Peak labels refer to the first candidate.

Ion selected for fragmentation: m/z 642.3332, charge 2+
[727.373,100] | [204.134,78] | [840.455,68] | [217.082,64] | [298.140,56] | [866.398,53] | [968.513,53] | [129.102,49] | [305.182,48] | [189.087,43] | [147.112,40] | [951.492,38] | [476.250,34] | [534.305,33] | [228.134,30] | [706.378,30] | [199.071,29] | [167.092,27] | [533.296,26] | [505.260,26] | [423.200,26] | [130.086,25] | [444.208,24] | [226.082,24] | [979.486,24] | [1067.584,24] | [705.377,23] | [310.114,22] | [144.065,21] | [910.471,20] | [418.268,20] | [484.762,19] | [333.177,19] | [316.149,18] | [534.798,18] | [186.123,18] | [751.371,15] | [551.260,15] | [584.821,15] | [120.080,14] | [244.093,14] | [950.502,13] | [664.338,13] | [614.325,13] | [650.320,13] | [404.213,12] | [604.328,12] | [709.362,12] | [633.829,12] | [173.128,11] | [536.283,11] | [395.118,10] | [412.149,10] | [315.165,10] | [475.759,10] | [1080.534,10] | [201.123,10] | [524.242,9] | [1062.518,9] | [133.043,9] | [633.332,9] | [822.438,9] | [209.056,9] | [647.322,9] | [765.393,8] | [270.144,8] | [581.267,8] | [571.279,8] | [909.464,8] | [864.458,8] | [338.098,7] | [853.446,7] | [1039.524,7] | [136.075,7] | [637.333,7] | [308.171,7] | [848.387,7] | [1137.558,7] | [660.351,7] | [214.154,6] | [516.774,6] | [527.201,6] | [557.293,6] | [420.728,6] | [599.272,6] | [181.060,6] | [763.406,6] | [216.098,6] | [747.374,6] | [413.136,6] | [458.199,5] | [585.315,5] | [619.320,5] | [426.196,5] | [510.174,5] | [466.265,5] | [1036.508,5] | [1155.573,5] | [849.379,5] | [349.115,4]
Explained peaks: 147.112 y1+, 204.134 y2+, 305.182 y3+, 418.268 y4+, 533.296 y5+, 727.373 y6+, 840.455 y7+, 420.728 y7++, 968.513 y8+, 484.762 y8++, 1067.584 y9+, 584.821 y10++, 217.082 b2+, 316.149 b3+, 444.208 b4+, 557.293 b5+, 751.371 b6+, 866.398 b7+, 979.486 b8+, 1080.534 b9+, 1137.558 b10+, 129.102 y1-H2O+, 130.086 y1-NH3+, 186.123 y2-H2O+, 709.362 y6-H2O+, 822.438 y7-H2O+, 950.502 y8-H2O+, 951.492 y8-NH3+, 475.759 y8-H2O++, 476.250 y8-NH3++, 199.071 b2-H2O+, 298.140 b3-H2O+, 426.196 b4-H2O+, 848.387 b7-H2O+, 849.379 b7-NH3+, 1062.518 b9-H2O+, 189.087 a2+, 633.332 parent-H2O++, 173.128 int. TV-CO, 201.123 int. TV, 228.134 int. VQ, 308.171 int. IH[Carbamidomethyl], 310.114 int. H[Carbamidomethyl]D, 423.200 int. IH[Carbamidomethyl]D, 524.242 int. H[Carbamidomethyl]DIT, 536.283 int. IH[Carbamidomethyl]DI, 551.260 int. QIH[Carbamidomethyl]D, 633.829 parent-H2O++ isotope
Putative peptide: DTVQIH[Carbamidomethyl]DITGK [75%]
Observed mass: 1282.652 Da

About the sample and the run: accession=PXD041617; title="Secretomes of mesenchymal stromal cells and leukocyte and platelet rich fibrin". Organism of origin: Homo sapiens. Experimental condition: material: L-PRF conditioned medium; extract: conditioned medium, 3 kDa ultrafiltration. The peptides come from proteins digested with trypsin. MS/MS on LTQ Orbitrap Elite, fragmentation by HCD.